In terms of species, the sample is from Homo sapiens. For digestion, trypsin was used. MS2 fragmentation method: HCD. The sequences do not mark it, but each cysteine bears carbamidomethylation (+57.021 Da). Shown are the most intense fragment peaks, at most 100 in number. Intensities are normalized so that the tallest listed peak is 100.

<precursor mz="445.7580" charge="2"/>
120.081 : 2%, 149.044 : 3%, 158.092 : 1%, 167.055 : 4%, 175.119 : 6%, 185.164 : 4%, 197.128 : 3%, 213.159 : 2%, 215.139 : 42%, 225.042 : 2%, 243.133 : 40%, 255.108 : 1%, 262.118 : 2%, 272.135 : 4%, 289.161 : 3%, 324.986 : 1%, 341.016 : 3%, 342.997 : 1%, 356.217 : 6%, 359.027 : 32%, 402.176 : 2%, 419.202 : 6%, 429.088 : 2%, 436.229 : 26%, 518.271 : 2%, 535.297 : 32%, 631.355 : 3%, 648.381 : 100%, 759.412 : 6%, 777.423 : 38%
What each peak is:
  175.12 y1
  289.16 y2
  436.23 y3
  535.30 y4
  648.38 y5
  777.42 y6
  243.13 b2
  356.22 b3
  158.09 y1-NH3
  272.14 y2-NH3
  419.20 y3-NH3
  518.27 y4-NH3
  631.36 y5-NH3
  759.41 y6-H2O
  215.14 a2
  185.16 int(LV-CO)
  213.16 int(LV)
  262.12 int(FN)
  120.08 immonium F
Sequence: IELVFNR
P(correct): 99%
Modifications: none | Elemental formula: C41H67N11O11 | Precursor neutral mass: 889.501 Da